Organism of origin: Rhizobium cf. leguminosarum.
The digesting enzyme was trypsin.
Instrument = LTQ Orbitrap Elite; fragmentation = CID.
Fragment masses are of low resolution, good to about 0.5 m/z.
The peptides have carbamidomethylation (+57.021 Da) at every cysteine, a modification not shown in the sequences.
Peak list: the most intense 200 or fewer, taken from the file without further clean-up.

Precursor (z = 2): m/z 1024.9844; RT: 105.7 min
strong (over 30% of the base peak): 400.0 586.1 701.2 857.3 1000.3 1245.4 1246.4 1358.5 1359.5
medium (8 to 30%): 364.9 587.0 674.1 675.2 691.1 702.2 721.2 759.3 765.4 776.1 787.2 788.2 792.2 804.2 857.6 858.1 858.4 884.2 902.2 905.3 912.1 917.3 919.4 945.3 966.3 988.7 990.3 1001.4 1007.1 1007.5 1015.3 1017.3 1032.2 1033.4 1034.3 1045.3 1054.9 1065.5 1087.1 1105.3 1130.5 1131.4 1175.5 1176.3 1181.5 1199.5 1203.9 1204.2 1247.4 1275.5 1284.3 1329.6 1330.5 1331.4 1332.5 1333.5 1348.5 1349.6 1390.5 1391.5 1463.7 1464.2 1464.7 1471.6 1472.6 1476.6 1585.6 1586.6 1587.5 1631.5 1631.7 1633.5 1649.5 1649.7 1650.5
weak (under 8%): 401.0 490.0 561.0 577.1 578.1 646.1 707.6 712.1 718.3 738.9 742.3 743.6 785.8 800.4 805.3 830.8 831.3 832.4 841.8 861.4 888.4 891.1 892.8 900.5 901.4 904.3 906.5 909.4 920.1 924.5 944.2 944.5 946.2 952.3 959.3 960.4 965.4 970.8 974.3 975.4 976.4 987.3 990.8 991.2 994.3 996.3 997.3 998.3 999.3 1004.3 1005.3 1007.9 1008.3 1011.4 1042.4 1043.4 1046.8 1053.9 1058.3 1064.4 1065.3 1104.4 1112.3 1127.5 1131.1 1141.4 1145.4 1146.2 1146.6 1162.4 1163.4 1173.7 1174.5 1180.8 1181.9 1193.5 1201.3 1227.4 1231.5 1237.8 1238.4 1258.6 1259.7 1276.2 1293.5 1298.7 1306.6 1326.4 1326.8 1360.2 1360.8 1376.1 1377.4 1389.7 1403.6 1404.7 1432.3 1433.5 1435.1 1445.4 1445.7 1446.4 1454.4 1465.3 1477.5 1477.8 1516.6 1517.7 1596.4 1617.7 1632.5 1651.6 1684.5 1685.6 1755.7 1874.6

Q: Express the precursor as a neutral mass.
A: It is 2047.954 Da, since (m/z − 1.00728) × 2 gives that value.

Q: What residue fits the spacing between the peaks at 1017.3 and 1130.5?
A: They sit 113.2 apart, and that matches leucine or isoleucine (L/I) (residue mass 113.1).

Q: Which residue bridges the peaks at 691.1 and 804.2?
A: A difference of 113.1 is observed; it matches leucine or isoleucine (L/I), residue mass 113.1.

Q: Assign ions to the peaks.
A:
mz,ion
400.0,y3
586.1,y4
701.2,y5
800.4,y6
857.3,y7
1017.3,y8
1130.5,y9
1245.4,y10
1358.5,y11
1471.6,y12
1585.6,y13
364.9,b3
578.1,b5
691.1,b6
804.2,b7
919.4,b8
1032.2,b9
1348.5,b12
1463.7,b13
1649.5,b14
1000.3,y8-NH3
1227.4,y10-H2O
561.0,b5-NH3
674.1,b6-NH3
787.2,b7-NH3
901.4,b8-H2O
902.2,b8-NH3
1015.3,b9-NH3
1231.5,b11-H2O
1331.4,b12-NH3
1631.5,b14-H2O
401.0,y3 iso1
587.0,y4 iso1
675.2,b6-NH3 iso1
702.2,y5 iso1
788.2,b7-NH3 iso1
805.3,b7 iso1
1001.4,y8-NH3 iso1
1033.4,b9 iso1
1246.4,y10 iso1
1349.6,b12 iso1
1359.5,y11 iso1
1472.6,y12 iso1
1586.6,y13 iso1

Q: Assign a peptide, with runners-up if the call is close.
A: CGFVNLIDICGVDWPQR
Match confidence: 0.99

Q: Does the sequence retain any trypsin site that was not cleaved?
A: Zero.